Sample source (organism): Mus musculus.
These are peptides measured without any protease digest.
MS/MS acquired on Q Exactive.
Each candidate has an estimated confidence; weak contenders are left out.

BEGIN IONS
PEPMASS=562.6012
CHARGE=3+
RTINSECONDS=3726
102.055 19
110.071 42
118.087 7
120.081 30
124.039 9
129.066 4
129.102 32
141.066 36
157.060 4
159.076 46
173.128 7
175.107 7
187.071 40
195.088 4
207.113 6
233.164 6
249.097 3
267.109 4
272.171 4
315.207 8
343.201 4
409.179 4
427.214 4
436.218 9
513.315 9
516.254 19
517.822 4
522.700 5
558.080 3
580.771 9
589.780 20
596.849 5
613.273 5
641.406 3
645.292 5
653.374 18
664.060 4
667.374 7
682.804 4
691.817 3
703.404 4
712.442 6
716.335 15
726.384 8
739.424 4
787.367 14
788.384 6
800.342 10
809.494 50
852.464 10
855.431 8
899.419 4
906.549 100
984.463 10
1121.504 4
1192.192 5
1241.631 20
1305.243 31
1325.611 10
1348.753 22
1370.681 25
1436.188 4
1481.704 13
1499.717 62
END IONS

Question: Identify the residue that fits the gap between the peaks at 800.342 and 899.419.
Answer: They sit 99.077 apart, and that matches valine (V) (residue mass 99.068).

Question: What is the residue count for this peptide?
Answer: 16 residues.

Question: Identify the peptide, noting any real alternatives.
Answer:
* GEEEARQVAAEHGFGV, probability 99%

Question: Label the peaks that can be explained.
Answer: 118.087 -> y1 +V, 175.107 -> y2 +G, 516.254 -> y5 +HGF, 645.292 -> y6 +E, 716.335 -> y7 +A, 787.367 -> y8 +A, 1241.631 -> y12, 1370.681 -> y13 +E, 1499.717 -> y14 +E, 187.071 -> b2 +GE, 800.342 -> b7, 899.419 -> b8 +V, 682.804 -> b13^2, 1481.704 -> y14-18, 159.076 -> a2, 409.179 -> int(AAEH), 102.055 -> imm(E), 110.071 -> imm(H), 120.081 -> imm(F)

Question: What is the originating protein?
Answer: Neuroendocrine convertase 2 (Pcsk2, P21661), residues 41 to 56.

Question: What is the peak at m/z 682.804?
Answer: m/z 682.804 = b13^2; the first 13 residues (GEEEARQVAAEHG), charge 2+.

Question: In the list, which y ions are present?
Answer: y1, y2, y5, y6, y7, y8, y12, y13 and y14.

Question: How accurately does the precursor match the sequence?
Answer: That is an error of +0.7 ppm, since the calculated m/z is 562.6008.